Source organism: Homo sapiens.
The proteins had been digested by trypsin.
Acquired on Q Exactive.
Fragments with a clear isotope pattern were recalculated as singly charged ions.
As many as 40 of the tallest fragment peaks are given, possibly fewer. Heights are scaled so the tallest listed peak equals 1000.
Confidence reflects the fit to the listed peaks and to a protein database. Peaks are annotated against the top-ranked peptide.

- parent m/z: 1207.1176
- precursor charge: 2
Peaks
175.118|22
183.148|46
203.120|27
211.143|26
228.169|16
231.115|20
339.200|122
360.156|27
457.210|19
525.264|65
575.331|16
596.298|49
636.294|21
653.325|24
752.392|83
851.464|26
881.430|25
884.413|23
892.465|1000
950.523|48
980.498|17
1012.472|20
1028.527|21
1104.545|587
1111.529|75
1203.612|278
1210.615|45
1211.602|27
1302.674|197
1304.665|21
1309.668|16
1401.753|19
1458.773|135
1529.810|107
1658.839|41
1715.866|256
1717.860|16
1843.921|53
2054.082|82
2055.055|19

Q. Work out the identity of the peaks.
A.
175.12 → y1
575.33 → y5
892.47 → y8
1104.55 → y10
1203.61 → y11
1302.67 → y12
1401.75 → y13
1458.77 → y14
1529.81 → y15
1658.84 → y16
1715.87 → y17
1843.92 → y18
2054.08 → y20
231.12 → b2
360.16 → b3
457.21 → b4
884.41 → b8
1012.47 → b10
1111.53 → b11
1210.62 → b12
1309.67 → b13
203.12 → a2
183.15 → int. PI-CO
211.14 → int. PI
339.20 → int. PIQ
525.26 → int. PIQGE
596.30 → int. PIQGEA

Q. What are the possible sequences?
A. MVEPIQGEAGVVVPDPGYLMGVR, 99%

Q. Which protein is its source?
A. Ornithine aminotransferase, mitochondrial (OAT, P04181), residues 228 to 250.